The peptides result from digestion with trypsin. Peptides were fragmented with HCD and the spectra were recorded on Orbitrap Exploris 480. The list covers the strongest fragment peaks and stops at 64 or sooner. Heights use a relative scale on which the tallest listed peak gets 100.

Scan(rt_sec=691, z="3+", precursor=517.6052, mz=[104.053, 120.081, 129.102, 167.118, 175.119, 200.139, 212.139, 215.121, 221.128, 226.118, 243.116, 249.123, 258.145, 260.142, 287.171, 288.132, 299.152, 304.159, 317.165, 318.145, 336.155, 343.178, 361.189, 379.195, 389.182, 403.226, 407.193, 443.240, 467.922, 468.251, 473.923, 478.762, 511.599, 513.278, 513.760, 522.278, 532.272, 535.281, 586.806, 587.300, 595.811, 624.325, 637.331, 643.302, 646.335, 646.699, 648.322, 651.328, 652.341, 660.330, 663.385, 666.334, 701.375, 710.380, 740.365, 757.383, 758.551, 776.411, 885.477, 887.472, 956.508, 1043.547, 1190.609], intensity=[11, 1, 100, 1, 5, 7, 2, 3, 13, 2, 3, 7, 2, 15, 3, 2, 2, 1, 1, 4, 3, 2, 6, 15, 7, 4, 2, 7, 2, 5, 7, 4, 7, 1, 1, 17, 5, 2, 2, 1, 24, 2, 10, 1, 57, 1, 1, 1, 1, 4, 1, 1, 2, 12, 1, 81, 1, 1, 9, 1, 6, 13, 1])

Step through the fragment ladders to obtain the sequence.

The precursor has m/z 517.6052 and charge 3+, which gives a neutral mass of 1549.794 Da.

Beginning at water plus a proton (19.018), read the y ions from the C-terminus:
y1 175.119: +156.101 = R
y2 304.159: +129.040 = E
y3 403.226: +99.067 = V
y4 532.272: +129.046 = E
y5 660.330: +128.058 = Q
y6 757.383: +97.053 = P
y7 885.477: +128.094 = K
y8 956.508: +71.031 = A
y9 1043.547: +87.039 = S
y10 1190.609: +147.062 = F
Interval from the last y ion to the full peptide (MH+): 360.19 = an open gap

b ladder, read from the N-terminal end, beginning with a proton (1.007):
b2 260.142: +259.135 = a gap that may be K + M (this step gives no order)
b3 361.189: +101.047 = T

Reading, N- to C-terminus: [259.135]TFSAKPQEVER (unresolved stretches are given as masses).

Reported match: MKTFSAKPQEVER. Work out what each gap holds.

Gap 259.135 -> MK (259.135)
Calculated mass 1549.792 Da; observed 1549.794 Da.

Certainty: 0.99
Marked peaks: imm. M (104.053), imm. F (120.081), y1 (175.119), int AK (200.139), int TF-CO (221.128), int PQ (226.118), b2-NH3 (243.116), int TF (249.123), b2 (260.142), int SAK (287.171), y2 (304.159), int TFS-H2O (318.145), int TFS (336.155), b3-H2O (343.178), b3 (361.189), y6++ (379.195), y3 (403.226), int TFSA (407.193), y7++ (443.240), y12+++ (473.923), y8++ (478.762), prec-H2O+++ (511.599), y9-NH3++ (513.760), y9++ (522.278), y4 (532.272), y10-H2O++ (586.806), y10-NH3++ (587.300), y10++ (595.811), b11++ (624.325), y11-H2O++ (637.331), y5-NH3 (643.302), y11++ (646.335), b6-H2O (648.322), y5 (660.330), y12-H2O++ (701.375), y12++ (710.380), y6 (757.383), b7-H2O (776.411), y7 (885.477), y8 (956.508), y9 (1043.547), y10 (1190.609)